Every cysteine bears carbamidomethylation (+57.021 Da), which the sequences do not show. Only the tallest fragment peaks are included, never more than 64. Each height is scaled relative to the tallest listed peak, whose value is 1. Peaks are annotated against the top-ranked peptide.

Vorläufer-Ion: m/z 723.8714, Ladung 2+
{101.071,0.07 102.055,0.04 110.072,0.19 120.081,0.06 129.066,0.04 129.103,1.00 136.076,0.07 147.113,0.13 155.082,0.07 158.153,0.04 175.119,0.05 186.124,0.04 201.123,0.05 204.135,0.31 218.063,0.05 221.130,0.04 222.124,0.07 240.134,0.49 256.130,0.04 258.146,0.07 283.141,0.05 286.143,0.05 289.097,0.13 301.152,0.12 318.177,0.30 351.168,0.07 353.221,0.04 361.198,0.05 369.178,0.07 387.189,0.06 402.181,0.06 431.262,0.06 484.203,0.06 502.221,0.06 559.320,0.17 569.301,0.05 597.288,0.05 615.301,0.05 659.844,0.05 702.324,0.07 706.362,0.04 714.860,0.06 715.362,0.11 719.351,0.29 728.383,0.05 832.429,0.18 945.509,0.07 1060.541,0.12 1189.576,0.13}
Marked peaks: 147.113 = y1, 204.135 = y2, 318.177 = y3, 431.262 = y4, 559.320 = y6, 719.351 = y7, 832.429 = y8, 945.509 = y9, 1060.541 = y10, 1189.576 = y11, 258.146 = b2, 387.189 = b3, 502.221 = b4, 615.301 = b5, 728.383 = b6, 129.103 = y1-H2O, 186.124 = y2-H2O, 301.152 = y3-NH3, 702.324 = y7-NH3, 240.134 = b2-H2O, 369.178 = b3-H2O, 484.203 = b4-H2O, 597.288 = b5-H2O, 102.055 = a1, 714.860 = p-H2O++, 715.362 = p-NH3++, 101.071 = GA-CO internal, 129.066 = GA internal, 289.097 = CGA internal, 402.181 = LCGA internal
Suggested sequence: EKEDLLCGAINGK (99%)
Formula: C60H103N17O22S; Precursor error: +6.8 ppm; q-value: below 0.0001; Protein: Cation-independent mannose-6-phosphate receptor (Igf2r, Q07113)

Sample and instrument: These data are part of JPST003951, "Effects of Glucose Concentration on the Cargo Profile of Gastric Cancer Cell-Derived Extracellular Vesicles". The biological source of the sample is Mus musculus. Sample details: strain: GAN-KP gastric cancer cells; material: extracellular vesicles from conditioned medium. Cleaved with trypsin. Instrument = Q Exactive.